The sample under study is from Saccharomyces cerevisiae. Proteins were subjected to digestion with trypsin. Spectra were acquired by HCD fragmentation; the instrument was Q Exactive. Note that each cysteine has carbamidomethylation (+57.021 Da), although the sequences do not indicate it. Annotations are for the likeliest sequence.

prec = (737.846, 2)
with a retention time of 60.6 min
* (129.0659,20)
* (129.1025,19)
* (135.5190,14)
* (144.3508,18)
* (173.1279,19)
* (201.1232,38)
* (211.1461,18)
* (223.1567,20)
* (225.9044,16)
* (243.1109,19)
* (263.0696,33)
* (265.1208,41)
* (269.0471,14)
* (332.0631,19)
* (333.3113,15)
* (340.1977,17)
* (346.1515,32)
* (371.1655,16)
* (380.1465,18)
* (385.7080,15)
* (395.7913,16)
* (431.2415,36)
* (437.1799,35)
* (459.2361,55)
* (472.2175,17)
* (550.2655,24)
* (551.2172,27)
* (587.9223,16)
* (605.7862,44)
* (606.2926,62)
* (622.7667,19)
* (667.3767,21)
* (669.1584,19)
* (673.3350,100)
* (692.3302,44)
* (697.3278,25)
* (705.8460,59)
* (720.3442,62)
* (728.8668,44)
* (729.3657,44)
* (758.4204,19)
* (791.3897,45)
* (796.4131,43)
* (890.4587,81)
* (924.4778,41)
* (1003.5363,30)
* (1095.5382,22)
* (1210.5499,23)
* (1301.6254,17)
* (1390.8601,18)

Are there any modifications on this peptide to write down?
Yes, the peptide is modified: oxidation on M12.

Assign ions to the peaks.
265.1208: y2 +M[Oxidation]V, 380.1465: y3 +D, 551.2172: y5 +GN, 211.1461: b2 +LP, 667.3767: b6, 796.4131: b7 +E, 924.4778: b8 +Q, 1095.5382: b10 +GN, 1210.5499: b11 +D, 605.7862: b11 2+, 201.1232: y2-CH4SO, 705.8460: prec-CH4SO 2+, 606.2926: b11 2+ M+1

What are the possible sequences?
LPNKDVEQGNDM[Oxidation]V 99%

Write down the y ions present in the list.
y2, y3 and y5.

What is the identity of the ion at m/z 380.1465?
The ion y3 accounts for m/z 380.1465: the last 3 residues (DMV), charge 1+.

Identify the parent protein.
Palmitoyltransferase AKR1 (AKR1, P39010), residues 752 to 764.

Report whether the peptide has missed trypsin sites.
The sequence shows 1: after K4.